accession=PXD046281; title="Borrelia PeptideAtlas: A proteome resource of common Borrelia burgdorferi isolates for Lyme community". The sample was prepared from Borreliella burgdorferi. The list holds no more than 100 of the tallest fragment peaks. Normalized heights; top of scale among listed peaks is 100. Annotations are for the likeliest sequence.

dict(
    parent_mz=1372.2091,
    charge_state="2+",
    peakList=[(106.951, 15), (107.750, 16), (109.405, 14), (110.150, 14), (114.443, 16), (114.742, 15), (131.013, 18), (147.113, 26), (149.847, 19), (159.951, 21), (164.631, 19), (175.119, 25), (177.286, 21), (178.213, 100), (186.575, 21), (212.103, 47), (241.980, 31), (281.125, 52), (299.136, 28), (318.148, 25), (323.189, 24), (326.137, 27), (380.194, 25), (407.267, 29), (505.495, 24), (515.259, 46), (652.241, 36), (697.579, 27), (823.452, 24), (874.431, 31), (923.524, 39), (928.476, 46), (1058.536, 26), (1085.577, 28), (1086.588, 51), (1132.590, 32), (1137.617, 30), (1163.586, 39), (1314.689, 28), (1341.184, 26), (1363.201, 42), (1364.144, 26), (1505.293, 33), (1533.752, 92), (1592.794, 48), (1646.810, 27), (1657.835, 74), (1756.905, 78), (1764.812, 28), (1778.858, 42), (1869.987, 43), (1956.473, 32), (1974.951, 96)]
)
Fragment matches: no ion series assigned
Ranking: unknown